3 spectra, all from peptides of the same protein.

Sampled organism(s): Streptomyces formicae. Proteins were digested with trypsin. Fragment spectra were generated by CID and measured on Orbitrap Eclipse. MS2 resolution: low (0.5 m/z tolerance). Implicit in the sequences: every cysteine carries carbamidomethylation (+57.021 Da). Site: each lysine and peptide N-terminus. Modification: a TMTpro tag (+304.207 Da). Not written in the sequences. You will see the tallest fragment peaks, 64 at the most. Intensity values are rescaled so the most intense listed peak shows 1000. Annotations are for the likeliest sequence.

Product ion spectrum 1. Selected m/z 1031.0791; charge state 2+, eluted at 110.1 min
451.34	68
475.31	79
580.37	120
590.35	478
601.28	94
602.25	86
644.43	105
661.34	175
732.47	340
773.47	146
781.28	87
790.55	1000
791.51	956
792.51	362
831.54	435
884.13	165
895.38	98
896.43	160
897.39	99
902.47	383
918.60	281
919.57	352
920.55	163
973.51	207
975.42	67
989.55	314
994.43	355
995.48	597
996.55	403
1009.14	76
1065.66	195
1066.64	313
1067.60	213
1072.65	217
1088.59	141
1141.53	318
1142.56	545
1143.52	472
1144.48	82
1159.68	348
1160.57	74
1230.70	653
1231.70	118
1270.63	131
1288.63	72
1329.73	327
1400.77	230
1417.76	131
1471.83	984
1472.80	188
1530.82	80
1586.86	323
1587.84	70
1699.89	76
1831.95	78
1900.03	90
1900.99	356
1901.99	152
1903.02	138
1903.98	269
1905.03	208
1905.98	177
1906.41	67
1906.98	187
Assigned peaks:
- y(6), 644.43
- y(7), 773.47
- y(8), 902.47
- y(9), 989.55
- y(10), 1088.59
- y(11), 1159.68
- y(11)++, 580.37
- y(12), 1230.70
- y(13), 1329.73
- y(14), 1400.77
- y(15), 1471.83
- y(16), 1586.86
- y(17), 1699.89
- b(2), 475.31
- b(3), 590.35
- b(4), 661.34
- b(5), 732.47
- b(6), 831.54
- b(8), 973.51
- b(9), 1072.65
- b(11), 1288.63
- b(12), 1417.76
- b(13), 1530.82
- b(11)-H2O, 1270.63
- y(11) M+1, 1160.57
- y(12) M+1, 1231.70
- y(15) M+1, 1472.80
- y(16) M+1, 1587.84
Peptide matches:
* GIDAAVAAVSEELLATAR (0.99)

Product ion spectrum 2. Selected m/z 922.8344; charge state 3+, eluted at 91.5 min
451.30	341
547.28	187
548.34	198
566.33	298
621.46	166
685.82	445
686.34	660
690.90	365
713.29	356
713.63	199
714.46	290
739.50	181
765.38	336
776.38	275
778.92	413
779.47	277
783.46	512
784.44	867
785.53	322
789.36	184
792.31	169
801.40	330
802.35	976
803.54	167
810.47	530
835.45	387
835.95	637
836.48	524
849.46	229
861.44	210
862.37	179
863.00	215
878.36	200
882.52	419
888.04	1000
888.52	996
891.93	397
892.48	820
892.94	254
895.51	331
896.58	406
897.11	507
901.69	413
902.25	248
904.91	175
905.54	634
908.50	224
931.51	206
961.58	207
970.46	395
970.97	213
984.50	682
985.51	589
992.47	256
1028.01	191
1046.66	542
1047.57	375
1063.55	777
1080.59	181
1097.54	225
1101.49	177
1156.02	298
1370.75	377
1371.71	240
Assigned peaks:
- y(1), 451.30
- y(2), 566.33
- y(3), 713.29
- y(4), 784.44
- y(6), 984.50
- y(7), 1097.54
- y(13)++, 861.44
- b(7), 931.51
- b(8), 1046.66
- b(11), 1370.75
- b(11)++, 686.34
- b(13)++, 778.92
- b(14)++, 835.95
- b(15)++, 892.48
- b(17)++, 992.47
- b(18)++, 1028.01
- b(19)++, 1101.49
- y(2)-H2O, 548.34
- y(7)-NH3, 1080.59
- y(11)-H2O++, 739.50
- y(4) M+1, 785.53
- b(8) M+1, 1047.57
- b(11) M+1, 1371.71
Peptide matches:
* VAGLSAQDPQVGELIAEAM(ox)DK (0.99)

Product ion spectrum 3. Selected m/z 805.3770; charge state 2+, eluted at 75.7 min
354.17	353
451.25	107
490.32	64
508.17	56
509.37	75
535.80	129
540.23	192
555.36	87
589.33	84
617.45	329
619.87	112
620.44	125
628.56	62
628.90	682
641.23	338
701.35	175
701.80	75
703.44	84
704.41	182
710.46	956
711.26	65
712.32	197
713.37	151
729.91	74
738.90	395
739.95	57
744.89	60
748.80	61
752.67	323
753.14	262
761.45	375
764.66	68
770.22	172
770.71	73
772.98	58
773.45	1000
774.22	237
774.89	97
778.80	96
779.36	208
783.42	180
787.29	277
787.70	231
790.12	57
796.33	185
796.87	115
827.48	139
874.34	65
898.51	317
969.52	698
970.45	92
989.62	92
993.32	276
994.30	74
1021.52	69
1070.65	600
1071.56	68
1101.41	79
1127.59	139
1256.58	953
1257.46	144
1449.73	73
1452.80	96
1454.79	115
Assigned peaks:
- y(3), 354.17
- y(5), 540.23
- y(6), 641.23
- y(7), 712.32
- y(8), 783.42
- y(11), 1101.41
- b(2), 509.37
- b(5), 827.48
- b(6), 898.51
- b(7), 969.52
- b(8), 1070.65
- b(9), 1127.59
- b(10), 1256.58
- prec-H2O++, 796.33
- b(7) M+1, 970.45
- b(8) M+1, 1071.56
- b(10) M+1, 1257.46
Peptide matches:
* GFGFNAATGEYGD (0.99)

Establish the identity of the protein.
Chaperonin GroEL (groEL, A0A291QDT9).

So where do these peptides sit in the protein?
GIDAAVAAVSEELLATAR (118-135), VAGLSAQDPQVGELIAEAMDK (146-166), GFGFNAATGEYGD (475-487).

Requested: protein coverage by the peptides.
Covered residues: 52/542 (10%).